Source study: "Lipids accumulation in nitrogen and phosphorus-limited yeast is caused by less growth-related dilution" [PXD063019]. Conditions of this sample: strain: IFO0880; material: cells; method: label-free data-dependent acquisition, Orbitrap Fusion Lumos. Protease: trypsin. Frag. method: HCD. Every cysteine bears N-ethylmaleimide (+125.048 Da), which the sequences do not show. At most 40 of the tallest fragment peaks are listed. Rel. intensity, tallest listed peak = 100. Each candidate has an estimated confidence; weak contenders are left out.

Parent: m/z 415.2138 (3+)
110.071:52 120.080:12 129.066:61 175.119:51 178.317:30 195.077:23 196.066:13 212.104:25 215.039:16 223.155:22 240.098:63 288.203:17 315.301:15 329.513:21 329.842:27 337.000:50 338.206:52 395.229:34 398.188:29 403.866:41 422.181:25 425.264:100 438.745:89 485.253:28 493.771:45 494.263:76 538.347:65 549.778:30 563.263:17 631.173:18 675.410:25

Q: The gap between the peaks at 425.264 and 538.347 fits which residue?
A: It works out to 113.083, which fits leucine or isoleucine (L/I) (residue mass 113.084).

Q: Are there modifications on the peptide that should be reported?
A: Yes. Modification(s): cyclisation to pyroglutamate on the N-terminus.

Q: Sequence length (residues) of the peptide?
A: Length: 10 residues.

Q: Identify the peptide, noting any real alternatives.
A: (pyro)-QQQSNHIHIR
Estimated confidence: confident

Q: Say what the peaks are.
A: 175.12 (y(1)) | 288.20 (y(2)) | 425.26 (y(3)) | 538.35 (y(4)) | 675.41 (y(5)) | 338.21 (y(5)^2) | 395.23 (y(6)^2) | 438.75 (y(7)^2) | 240.10 (b(2)) | 493.77 (y(8)-H2O^2) | 494.26 (y(8)-NH3^2) | 212.10 (a(2)) | 110.07 (immonium H)

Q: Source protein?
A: Rab escort protein (Rt10032_c01g0597, A0A511K8C8, Rhodotorula toruloides), residues 432 to 441 (shared; other genes: 3).